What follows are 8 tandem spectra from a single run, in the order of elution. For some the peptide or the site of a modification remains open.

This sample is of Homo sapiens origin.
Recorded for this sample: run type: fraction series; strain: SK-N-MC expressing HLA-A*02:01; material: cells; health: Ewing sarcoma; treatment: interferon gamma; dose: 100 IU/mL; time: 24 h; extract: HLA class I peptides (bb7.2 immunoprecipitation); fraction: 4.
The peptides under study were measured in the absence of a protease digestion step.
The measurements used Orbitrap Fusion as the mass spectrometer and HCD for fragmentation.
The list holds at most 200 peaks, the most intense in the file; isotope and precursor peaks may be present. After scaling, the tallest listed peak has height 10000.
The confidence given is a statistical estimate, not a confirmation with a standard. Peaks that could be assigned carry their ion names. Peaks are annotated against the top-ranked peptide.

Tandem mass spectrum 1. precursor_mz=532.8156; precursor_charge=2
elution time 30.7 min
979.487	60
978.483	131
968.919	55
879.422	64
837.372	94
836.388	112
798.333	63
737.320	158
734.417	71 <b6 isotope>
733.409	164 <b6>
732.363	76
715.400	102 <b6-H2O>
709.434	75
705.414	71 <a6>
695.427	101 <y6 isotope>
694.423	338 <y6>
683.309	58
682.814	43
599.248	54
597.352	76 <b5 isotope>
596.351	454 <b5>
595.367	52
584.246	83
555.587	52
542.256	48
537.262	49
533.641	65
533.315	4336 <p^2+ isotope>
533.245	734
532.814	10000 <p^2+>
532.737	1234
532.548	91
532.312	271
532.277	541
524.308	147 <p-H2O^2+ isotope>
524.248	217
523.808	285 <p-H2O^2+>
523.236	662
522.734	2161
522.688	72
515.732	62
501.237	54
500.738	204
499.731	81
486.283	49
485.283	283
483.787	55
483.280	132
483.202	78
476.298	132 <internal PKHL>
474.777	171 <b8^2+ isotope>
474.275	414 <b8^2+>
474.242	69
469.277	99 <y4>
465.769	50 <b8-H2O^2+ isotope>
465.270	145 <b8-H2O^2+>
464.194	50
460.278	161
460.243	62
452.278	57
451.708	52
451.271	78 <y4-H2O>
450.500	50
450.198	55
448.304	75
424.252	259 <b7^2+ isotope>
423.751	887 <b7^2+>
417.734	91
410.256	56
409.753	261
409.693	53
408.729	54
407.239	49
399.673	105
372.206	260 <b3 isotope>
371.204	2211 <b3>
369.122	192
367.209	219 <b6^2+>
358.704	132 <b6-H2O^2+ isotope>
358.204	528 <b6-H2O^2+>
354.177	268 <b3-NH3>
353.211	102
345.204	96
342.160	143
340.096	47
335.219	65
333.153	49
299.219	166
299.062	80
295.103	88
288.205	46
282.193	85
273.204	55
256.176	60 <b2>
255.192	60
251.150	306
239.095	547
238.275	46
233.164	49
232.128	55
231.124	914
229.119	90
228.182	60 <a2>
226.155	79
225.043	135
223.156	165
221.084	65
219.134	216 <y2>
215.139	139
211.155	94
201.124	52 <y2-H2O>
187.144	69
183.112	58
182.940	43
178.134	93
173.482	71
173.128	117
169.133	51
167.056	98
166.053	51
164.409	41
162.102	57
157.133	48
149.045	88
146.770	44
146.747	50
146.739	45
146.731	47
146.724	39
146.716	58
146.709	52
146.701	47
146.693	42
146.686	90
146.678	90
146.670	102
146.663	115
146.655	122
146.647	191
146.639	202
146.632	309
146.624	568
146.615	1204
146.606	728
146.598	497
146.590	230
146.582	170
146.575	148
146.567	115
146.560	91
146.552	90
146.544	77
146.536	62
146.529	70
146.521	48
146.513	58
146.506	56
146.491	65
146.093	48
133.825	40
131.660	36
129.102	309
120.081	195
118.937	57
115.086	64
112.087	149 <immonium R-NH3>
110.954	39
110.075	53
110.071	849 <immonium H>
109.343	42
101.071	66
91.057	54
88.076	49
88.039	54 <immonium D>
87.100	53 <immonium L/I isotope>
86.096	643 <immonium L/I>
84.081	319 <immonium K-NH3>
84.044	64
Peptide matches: {"RVDPKHLTV": 0.95}
Mods: none
Matched intensity: 53%

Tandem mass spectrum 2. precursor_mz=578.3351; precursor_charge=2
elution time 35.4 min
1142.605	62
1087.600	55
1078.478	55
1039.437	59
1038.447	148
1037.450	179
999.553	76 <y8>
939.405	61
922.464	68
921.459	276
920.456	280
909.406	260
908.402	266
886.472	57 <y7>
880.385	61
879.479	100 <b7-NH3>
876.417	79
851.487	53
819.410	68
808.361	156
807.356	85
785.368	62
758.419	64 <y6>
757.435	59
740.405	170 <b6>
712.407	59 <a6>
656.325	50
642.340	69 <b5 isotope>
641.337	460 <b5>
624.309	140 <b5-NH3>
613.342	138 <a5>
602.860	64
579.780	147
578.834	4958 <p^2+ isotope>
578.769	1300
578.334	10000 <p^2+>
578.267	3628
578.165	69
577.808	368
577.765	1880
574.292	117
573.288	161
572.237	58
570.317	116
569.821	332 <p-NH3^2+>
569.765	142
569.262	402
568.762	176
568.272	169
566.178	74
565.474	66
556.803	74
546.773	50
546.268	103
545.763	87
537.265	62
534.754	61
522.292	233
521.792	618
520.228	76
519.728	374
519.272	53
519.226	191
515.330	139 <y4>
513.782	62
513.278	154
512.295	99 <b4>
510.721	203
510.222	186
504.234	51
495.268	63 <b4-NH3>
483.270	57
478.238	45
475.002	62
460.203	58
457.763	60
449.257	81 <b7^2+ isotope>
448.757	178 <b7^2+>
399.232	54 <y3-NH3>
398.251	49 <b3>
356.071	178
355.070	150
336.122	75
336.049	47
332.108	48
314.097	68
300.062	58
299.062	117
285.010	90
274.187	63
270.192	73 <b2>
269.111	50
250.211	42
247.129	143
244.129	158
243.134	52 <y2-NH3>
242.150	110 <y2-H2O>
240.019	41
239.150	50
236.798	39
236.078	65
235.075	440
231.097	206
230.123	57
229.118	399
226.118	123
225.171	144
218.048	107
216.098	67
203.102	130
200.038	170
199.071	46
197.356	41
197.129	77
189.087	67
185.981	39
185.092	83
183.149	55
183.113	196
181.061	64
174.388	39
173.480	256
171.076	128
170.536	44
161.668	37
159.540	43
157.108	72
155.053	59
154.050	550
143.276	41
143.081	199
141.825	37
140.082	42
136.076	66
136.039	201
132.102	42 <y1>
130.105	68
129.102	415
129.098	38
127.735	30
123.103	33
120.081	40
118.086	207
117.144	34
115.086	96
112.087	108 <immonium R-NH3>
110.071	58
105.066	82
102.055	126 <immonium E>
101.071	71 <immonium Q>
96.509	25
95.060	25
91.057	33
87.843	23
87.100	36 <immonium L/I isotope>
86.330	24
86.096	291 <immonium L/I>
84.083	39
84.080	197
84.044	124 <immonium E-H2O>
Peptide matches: {"RLQNEVRQL": 0.99}
Mods: none
Matched intensity: 46%
Likely interfering peptide: SM[Oxidation]TDDKITEV [z=2] - 118.086 is y1, 235.075 is b2, 247.129 is y2, 336.122 is b3, 566.178 is b5, 807.356 is b7, 819.410 is y7, 908.402 is b8, 920.456 is y8, 1037.450 is b9

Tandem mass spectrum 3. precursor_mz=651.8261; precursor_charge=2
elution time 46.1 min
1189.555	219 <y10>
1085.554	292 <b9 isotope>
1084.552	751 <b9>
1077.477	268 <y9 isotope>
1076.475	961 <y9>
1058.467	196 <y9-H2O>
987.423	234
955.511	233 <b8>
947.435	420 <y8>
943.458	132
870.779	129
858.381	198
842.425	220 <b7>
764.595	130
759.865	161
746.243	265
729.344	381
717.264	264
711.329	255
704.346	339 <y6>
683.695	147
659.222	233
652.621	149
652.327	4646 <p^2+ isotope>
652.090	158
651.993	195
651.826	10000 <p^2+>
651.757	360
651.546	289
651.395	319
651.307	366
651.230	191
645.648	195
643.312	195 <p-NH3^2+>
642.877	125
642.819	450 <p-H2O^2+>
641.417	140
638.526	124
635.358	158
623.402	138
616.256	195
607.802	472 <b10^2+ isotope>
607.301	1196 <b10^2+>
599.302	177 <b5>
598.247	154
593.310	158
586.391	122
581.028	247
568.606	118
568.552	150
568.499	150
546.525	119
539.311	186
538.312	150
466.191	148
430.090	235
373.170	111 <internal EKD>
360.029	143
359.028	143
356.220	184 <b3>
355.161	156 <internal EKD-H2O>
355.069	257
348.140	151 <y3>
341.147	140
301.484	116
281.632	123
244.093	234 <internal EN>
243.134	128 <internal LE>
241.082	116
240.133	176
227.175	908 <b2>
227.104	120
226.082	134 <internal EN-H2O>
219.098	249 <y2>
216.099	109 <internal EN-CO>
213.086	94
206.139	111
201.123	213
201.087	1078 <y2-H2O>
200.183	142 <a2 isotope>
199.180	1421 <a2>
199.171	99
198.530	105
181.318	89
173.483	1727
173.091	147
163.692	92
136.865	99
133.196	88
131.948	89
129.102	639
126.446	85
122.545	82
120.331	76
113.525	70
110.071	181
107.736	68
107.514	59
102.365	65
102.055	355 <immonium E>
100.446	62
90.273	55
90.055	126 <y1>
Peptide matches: {"ILENEKDLEEA": 0.99}
Mods: none
Matched intensity: 67%

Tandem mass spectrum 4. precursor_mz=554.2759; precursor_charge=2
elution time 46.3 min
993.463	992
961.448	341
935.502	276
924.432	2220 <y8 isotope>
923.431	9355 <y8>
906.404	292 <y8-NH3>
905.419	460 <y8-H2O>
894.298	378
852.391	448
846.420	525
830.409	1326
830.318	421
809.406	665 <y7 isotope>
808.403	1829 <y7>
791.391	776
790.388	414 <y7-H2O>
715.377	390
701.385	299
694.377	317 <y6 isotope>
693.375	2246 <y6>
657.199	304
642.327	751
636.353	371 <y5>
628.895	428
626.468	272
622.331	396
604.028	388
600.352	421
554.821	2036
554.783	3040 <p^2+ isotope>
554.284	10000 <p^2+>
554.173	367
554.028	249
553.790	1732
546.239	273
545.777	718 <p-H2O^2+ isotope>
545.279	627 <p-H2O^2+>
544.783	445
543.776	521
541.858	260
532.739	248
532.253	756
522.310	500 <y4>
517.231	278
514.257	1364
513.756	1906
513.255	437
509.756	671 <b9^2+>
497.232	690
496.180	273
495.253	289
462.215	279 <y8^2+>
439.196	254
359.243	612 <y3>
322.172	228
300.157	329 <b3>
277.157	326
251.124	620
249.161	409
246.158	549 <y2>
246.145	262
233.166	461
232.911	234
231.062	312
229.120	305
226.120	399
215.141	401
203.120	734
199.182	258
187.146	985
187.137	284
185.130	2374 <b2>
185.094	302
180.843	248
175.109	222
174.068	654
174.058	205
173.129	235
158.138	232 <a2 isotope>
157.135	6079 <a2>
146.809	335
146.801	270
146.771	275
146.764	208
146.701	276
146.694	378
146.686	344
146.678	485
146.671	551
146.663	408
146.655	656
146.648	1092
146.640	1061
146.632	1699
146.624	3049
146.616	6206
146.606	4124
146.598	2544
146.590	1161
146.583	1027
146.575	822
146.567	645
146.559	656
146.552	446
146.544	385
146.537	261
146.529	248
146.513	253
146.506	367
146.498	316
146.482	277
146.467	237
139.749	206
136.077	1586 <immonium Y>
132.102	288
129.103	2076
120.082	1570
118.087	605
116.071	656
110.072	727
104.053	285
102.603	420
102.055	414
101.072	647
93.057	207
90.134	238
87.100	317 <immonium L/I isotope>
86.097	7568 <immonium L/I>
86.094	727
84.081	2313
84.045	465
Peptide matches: {"AIDDGNYIRA": 0.99}
Mods: none
Matched intensity: 43%

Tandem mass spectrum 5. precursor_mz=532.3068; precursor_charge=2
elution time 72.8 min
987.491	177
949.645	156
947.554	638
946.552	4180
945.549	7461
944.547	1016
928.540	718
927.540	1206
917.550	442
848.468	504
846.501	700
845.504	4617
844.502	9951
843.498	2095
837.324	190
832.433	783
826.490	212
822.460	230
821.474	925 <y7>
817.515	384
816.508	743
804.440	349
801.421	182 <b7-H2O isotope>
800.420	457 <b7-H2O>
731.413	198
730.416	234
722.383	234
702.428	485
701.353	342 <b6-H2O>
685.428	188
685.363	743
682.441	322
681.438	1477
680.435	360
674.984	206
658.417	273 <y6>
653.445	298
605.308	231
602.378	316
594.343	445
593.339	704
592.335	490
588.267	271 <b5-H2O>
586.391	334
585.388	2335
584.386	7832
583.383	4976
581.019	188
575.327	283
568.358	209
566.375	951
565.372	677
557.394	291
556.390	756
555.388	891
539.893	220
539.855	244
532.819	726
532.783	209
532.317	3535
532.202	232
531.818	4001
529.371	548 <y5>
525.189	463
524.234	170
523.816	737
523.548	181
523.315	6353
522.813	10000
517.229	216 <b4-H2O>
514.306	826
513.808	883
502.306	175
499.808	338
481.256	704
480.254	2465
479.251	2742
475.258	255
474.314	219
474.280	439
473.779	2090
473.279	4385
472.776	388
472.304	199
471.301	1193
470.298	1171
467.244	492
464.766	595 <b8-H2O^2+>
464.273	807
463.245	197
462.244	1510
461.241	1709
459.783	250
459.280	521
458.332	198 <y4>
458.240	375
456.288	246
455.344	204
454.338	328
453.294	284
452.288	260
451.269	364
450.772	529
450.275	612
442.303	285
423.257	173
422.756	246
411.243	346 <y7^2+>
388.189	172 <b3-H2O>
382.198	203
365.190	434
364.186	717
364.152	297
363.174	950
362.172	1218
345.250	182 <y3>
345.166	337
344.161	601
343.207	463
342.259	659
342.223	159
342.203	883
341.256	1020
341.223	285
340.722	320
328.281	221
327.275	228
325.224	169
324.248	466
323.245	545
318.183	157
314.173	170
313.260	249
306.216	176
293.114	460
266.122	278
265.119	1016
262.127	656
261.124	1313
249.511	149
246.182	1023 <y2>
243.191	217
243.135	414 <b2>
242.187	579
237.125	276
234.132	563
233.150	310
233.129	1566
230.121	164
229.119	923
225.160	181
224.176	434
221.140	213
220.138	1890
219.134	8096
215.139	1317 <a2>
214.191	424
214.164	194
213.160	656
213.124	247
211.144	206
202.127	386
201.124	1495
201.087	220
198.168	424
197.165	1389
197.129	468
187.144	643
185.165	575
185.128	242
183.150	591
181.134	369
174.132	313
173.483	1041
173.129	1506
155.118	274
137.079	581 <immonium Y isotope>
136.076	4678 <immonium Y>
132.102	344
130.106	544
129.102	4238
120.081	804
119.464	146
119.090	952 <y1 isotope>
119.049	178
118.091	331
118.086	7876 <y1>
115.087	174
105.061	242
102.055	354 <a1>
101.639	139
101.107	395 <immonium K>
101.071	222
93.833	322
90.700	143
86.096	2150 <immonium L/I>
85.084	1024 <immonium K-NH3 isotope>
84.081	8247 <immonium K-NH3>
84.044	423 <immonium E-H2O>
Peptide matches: {"ELYEALVKV": 0.95}
Mods: none
Matched intensity: 17%
Likely interfering peptide: KLVELPYTV [z=2] - 219.134 is y2, 242.187 is b2, 341.256 is b3, 382.198 is y3, 470.298 is b4, 479.251 is y4, 583.383 is b5, 592.335 is y5, 680.435 is b6, 843.498 is b7, 944.547 is b8

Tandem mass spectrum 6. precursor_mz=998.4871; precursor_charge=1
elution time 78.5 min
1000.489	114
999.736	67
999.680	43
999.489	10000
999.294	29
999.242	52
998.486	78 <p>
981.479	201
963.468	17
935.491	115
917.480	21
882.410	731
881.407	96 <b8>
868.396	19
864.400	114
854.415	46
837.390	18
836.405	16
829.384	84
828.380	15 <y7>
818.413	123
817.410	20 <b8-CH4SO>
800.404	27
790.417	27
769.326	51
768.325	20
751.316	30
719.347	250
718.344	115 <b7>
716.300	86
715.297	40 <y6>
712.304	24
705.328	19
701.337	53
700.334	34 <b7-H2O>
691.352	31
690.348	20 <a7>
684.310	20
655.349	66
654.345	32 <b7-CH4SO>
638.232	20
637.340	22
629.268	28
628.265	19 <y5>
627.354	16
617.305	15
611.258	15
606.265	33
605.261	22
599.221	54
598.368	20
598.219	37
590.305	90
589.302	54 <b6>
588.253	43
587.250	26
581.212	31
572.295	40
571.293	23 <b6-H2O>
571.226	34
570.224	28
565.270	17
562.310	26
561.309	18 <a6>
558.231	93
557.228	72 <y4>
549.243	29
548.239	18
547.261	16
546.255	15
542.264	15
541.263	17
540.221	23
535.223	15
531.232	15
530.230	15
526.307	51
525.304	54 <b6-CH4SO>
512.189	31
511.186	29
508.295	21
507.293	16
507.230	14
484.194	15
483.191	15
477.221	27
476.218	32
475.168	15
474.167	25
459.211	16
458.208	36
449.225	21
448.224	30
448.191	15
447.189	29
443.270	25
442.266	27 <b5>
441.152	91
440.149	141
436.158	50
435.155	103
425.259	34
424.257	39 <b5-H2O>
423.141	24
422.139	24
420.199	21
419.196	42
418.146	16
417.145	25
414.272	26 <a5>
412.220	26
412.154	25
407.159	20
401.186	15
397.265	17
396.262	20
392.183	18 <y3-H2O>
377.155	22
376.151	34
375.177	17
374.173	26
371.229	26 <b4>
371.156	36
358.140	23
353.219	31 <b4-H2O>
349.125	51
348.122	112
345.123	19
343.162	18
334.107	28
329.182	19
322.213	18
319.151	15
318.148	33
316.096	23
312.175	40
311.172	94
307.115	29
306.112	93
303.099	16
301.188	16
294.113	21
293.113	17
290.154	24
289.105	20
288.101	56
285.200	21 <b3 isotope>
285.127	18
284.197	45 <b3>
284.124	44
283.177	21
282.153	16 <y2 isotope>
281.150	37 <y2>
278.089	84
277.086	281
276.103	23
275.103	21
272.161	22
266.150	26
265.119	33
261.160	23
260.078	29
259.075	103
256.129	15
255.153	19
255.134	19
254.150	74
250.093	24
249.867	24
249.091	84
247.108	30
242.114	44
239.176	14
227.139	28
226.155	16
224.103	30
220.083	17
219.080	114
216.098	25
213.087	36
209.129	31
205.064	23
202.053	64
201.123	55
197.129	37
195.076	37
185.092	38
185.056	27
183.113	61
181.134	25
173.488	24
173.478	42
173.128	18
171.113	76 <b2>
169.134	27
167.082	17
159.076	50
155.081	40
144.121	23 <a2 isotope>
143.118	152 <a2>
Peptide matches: {"GLLSAM[Oxidation]EYV": 0.99}
Mods: oxidation on M6
Matched intensity: 7%

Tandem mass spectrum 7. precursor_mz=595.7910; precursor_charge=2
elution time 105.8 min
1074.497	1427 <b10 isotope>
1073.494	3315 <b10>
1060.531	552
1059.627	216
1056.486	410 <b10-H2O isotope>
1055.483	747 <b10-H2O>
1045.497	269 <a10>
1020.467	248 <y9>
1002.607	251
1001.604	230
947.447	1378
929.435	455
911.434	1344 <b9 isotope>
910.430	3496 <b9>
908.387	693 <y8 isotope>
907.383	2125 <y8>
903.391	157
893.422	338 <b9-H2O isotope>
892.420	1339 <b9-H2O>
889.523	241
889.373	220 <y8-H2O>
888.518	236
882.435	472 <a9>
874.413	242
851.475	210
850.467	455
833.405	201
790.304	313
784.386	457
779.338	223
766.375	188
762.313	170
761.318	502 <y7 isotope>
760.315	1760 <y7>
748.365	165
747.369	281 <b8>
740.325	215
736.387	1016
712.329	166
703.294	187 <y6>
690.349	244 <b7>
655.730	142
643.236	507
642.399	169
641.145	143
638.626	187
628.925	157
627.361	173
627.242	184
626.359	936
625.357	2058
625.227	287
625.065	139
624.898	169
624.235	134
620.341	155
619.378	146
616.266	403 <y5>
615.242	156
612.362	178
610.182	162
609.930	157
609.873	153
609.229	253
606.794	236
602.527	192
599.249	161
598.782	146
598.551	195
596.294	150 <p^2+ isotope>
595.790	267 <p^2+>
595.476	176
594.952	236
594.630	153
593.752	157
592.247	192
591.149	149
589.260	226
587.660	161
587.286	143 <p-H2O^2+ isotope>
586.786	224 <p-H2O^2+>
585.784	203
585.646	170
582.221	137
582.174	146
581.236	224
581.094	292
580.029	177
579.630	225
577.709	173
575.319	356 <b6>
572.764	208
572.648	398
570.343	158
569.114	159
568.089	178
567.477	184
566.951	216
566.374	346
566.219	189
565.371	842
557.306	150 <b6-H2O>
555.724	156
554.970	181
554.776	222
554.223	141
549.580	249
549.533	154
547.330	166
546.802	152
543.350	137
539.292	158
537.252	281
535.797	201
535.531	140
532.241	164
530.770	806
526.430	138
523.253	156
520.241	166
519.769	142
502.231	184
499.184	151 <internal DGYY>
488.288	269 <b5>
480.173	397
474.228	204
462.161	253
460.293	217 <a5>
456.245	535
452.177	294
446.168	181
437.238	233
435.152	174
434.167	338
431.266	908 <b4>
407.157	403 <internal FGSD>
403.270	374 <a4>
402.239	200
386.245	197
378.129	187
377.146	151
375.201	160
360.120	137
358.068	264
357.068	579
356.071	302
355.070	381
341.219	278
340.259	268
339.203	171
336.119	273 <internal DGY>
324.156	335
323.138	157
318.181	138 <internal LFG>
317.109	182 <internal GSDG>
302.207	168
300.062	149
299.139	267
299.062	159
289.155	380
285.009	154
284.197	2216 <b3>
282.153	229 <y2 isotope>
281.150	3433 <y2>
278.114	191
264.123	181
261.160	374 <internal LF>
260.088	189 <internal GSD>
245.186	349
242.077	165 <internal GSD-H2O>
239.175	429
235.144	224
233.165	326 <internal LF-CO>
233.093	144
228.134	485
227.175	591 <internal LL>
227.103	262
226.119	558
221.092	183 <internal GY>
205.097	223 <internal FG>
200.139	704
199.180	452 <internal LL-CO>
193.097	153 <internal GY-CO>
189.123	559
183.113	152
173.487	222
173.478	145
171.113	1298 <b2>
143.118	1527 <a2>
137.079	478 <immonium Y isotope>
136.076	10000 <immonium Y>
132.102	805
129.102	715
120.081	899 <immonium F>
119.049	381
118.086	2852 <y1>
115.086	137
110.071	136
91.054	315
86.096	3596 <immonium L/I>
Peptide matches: {"GLLFGSDGYYV": 0.99}
Mods: none
Matched intensity: 57%
Likely interfering peptide: NLLDPGSSYLL [z=2] - 132.102 is y1, 228.134 is b2, 245.186 is y2, 341.219 is b3, 456.245 is b4, 736.387 is y7, 784.386 is b8, 947.447 is b9, 1060.531 is b10

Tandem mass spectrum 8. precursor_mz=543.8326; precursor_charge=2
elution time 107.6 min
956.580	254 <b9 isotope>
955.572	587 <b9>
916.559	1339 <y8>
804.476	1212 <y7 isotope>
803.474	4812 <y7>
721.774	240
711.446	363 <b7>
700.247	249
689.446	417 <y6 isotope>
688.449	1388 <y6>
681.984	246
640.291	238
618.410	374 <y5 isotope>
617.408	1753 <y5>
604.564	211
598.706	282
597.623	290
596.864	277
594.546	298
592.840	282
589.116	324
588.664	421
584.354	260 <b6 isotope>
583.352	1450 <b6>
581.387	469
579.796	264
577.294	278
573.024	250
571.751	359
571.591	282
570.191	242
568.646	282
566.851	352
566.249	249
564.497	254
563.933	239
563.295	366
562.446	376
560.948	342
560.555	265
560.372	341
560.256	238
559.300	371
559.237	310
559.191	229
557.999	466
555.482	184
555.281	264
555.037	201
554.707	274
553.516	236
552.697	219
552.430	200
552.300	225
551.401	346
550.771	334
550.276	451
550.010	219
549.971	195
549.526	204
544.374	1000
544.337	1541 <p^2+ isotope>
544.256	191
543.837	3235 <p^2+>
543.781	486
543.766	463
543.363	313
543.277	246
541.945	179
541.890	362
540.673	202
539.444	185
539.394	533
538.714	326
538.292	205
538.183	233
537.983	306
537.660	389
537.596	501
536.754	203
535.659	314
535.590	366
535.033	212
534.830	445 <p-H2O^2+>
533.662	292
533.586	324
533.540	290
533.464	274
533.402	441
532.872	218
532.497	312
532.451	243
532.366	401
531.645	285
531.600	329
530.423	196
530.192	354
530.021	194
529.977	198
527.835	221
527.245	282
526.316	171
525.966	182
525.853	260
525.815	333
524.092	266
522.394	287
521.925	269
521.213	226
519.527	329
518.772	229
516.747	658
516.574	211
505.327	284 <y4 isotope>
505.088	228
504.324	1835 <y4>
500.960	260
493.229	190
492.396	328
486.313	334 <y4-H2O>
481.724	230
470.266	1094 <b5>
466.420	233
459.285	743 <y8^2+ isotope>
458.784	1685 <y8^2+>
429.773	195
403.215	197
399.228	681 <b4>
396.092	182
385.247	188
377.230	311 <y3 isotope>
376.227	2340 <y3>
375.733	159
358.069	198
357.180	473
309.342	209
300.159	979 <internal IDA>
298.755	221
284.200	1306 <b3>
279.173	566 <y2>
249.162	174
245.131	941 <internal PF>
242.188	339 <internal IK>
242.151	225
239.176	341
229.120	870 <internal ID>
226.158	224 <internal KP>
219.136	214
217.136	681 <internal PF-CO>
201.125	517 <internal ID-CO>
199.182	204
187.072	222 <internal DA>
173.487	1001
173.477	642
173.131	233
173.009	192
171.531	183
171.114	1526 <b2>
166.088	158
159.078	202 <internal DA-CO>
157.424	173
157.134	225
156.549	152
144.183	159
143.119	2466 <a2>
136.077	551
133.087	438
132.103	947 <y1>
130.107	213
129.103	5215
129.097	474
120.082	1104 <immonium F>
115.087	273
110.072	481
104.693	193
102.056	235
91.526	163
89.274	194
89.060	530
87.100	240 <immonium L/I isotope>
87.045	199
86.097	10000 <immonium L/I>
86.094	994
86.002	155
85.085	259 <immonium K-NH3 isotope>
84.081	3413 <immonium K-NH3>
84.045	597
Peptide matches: {"GIIDAIKPFL": 0.75, "GLIDAIKPFL": 0.20}
These differ only by I and L, which have the same mass.